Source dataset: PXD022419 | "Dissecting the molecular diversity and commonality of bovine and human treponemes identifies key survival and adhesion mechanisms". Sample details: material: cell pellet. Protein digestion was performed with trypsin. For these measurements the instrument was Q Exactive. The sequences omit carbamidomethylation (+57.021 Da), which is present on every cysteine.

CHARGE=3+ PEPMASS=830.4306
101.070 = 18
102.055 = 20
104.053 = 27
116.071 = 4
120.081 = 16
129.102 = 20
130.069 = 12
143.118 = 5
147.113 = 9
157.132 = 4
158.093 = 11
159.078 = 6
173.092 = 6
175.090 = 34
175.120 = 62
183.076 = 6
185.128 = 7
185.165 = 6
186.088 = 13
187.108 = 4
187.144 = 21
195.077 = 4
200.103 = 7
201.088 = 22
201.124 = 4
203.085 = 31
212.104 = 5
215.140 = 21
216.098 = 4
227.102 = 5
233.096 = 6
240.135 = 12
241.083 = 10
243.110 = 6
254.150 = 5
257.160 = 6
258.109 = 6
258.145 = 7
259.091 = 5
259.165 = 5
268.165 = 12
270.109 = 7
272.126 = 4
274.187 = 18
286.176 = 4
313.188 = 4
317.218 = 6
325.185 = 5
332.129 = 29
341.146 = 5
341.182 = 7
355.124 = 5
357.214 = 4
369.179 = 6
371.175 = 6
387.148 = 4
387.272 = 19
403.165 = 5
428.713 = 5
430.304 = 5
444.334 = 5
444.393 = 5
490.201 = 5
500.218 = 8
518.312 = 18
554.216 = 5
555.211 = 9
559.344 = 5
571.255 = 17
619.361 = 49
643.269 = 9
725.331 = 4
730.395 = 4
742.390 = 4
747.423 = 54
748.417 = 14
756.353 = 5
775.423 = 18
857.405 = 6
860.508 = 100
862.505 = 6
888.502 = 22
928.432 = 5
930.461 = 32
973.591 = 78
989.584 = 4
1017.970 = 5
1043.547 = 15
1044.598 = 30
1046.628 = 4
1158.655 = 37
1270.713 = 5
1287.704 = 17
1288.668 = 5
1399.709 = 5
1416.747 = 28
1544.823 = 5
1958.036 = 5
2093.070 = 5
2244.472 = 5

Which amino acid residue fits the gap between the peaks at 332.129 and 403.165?
Subtraction gives 71.036, which matches the residue mass of alanine (A) (71.037).

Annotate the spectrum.
101.070 is Imm-Q, 102.055 is Imm-E, 104.053 is Imm-M, 157.132 is internal-LA-CO, 158.093 is y1-NH3, 159.078 is internal-AS, 173.092 is internal-AT, 175.090 is a2, 175.120 is y1, 183.076 is internal-AE-H2O, 185.128 is internal-LA, 186.088 is internal-NA, 187.108 is internal-SV, 187.144 is internal-TL-CO, 200.103 is internal-AQ, 201.088 is internal-AE, 203.085 is b2, 215.140 is internal-TL, 233.096 is internal-TM, 241.083 is internal-EE-H2O, 257.160 is y2-NH3, 258.109 is internal-QE, 259.091 is internal-EE, 268.165 is internal-ATL-H2O, 272.126 is internal-AEA, 274.187 is y2, 286.176 is internal-ATL, 313.188 is internal-LAQ, 332.129 is b3, 357.214 is internal-ATLA, 387.272 is y3, 403.165 is b4, 490.201 is b5, 518.312 is y4, 571.255 is b6-H2O, 619.361 is y5, 730.395 is y6-NH3, 747.423 is y6, 860.508 is y7, 973.591 is y8, 1158.655 is y10, 1287.704 is y11, 1399.709 is y12-NH3, 1416.747 is y12, 1544.823 is y13

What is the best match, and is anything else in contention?
  MAEASVATLAQEENALLQTMLVR: 99%
Apparently also in the isolation window: KEMLEDIAILTGGQVISEELGLK, 3+, precursor 829.45. Ions: 147.113 is y1, 258.145 is b2, 317.218 is y3, 430.304 is y4, 559.344 is y5, 775.423 is y7, 888.502 is y8, 930.461 is b8, 1043.547 is b9